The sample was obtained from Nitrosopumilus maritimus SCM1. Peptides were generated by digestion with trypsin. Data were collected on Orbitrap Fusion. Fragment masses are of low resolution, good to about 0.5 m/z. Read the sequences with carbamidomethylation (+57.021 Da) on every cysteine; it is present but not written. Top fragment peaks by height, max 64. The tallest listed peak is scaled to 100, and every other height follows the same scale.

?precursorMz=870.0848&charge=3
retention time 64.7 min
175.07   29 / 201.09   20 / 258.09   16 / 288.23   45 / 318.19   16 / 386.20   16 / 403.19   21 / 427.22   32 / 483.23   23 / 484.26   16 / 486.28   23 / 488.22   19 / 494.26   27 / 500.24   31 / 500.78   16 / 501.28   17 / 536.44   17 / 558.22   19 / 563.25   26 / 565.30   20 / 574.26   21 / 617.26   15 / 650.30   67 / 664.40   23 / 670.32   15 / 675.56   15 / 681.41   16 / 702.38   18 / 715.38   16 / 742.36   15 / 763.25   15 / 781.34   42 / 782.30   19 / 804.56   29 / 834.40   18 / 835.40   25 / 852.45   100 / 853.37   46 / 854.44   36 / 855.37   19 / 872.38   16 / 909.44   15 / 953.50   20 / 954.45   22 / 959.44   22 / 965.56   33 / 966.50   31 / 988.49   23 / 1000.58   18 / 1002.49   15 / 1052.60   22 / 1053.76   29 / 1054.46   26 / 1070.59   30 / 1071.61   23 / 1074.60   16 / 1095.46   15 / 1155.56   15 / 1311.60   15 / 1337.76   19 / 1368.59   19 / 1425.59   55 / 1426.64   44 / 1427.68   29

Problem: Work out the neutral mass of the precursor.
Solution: 2607.233 Da, i.e. (m/z − 1.00728) × 3.

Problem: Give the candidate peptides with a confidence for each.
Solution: QPTIAAVNGFALGGGCELAMSCDIR
Conf.: high

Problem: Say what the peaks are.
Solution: {"y1 +R": 175.07, "y2 +I": 288.23, "y3 +D": 403.19, "y4 +C": 563.25, "y5 +S": 650.30, "y6 +M": 781.34, "y8 +LA": 965.56, "y11 +GCE": 1311.60, "y12 +G": 1368.59, "y13 +G": 1425.59, "b7": 681.41, "b10^2+ +NGF": 500.24, "b11 +A": 1070.59, "y3-NH3": 386.20, "b5-NH3": 494.26, "b6-NH3": 565.30, "b7-NH3": 664.40, "b11-H2O": 1052.60, "y8^2+ or a5": 483.23, "b9-H2O or y7-H2O": 834.40, "b9-NH3 or y7-NH3": 835.40, "b9 or y7": 852.45, "y6 isotope": 782.30, "b11 isotope": 1071.61, "y13 isotope": 1426.64}

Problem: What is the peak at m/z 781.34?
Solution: That peak, m/z 781.34, is y6: the last 6 residues (MSCDIR), charge 1+.